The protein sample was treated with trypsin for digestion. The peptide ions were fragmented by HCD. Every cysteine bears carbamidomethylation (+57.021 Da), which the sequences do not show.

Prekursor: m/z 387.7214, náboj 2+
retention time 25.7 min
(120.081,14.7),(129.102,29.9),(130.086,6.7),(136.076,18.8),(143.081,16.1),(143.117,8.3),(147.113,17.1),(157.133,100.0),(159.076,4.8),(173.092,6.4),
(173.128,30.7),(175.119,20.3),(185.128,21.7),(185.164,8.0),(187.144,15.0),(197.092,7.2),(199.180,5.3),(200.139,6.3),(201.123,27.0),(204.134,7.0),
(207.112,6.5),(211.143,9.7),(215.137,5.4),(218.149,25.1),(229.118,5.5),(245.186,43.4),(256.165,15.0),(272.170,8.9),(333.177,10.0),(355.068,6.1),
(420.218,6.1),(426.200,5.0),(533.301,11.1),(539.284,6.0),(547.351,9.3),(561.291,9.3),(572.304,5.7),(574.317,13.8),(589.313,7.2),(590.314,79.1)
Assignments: y1 +K 147.113 | y2 +A 218.149 | y3 +D 333.177 | y6 +GSI 590.314 | b2 +AI 185.128 | y1-H2O 129.102 | y1-NH3 130.086 | y2-H2O 200.139 | y2-NH3 201.123 | y6-H2O 572.304 | b6-H2O 539.284 | a2 157.133 | ID internal 229.118
Top hit: AIGSIDAK
Confidence: 99%
Mods: none; Elemental formula: C33H59N9O12; Precursor error: -0.1 ppm; Explained intensity: 52%; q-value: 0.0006; Measured neutral mass: 773.428 Da; Stretches of unproven order: A1-I2, G3-I5